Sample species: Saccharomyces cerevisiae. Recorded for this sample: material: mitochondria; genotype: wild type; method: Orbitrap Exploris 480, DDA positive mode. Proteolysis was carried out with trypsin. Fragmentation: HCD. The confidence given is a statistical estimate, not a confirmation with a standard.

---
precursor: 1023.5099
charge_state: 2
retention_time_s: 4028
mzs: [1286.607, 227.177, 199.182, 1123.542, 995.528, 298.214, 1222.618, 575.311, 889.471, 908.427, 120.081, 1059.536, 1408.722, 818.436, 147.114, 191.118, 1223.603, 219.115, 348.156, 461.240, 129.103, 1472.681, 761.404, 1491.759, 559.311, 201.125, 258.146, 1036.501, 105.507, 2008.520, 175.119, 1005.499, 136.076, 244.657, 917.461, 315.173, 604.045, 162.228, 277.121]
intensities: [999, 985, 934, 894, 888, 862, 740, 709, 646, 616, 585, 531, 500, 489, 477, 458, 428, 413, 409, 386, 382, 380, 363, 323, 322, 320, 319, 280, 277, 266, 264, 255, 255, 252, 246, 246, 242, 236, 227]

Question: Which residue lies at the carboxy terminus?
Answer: The residue is lysine (K).

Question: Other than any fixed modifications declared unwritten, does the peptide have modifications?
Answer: Yes, it bears oxidation on M10.

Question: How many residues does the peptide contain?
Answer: Residues: 19.

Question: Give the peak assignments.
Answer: y1 +K (147.114), y5 (575.311), y7 +SV (761.404), y8 +G (818.436), y9 +A (889.471), y10 +M(+15.99) (1036.501), y11 +S (1123.542), y12 +Y (1286.607), y14 +SV (1472.681), b2 +LI (227.177), b3 +A (298.214), y1-18 (129.103), y2-18 (258.146), y11-64 (1059.536), a2 (199.182), int AF-28 (191.118), int AF (219.115), int FE (277.121), int AFE (348.156), int IAFE (461.240), F immonium (120.081), Y immonium (136.076)

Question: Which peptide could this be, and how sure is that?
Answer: LIAFESVYSM(+15.99)AGSVADIEK
Estimated probability: 99%

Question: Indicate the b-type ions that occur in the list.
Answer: b2 and b3.